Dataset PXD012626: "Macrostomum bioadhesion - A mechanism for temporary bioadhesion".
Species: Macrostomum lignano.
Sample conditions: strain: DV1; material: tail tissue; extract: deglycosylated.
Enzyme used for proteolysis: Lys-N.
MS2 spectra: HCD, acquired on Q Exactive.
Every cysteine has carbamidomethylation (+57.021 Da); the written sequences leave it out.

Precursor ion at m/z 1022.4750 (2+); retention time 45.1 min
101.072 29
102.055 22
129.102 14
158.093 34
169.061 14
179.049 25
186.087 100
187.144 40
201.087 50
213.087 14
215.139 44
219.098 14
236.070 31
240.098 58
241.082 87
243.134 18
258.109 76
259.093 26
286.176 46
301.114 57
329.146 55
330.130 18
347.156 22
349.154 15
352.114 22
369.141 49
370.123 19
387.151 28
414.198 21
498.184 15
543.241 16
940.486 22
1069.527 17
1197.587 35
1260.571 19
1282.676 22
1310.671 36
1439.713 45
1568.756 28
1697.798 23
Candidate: NADLEQLREQLEEEQEA
Reliability: 0.99
PTMs: none
Calculated mass: 2042.9393 Da
Error: -1.9 ppm
Cleavages seen: 13 of 16
Residues whose order the peaks leave open: N1-A2, Q6-L7, E16-A17
Peak identities: 101.07: imm Q, 102.06: imm E, 158.09: a2, 169.06: b2-NH3, 186.09: b2, 201.09: y2-H2O, 215.14: internal LE-CO, 219.10: y2, 240.10: internal EQ-H2O, 241.08: internal EE-H2O, 243.13: internal LE, 258.11: internal EQ, 259.09: internal EE, 301.11: b3, 329.15: y3-H2O, 330.13: y3-NH3, 347.16: y3, 369.14: internal EEQ-H2O, 387.15: internal EEQ, 414.20: b4, 543.24: b5, 940.49: b8, 1069.53: b9, 1197.59: b10, 1260.57: y10, 1282.68: a11, 1310.67: b11, 1439.71: b12, 1568.76: b13, 1697.80: b14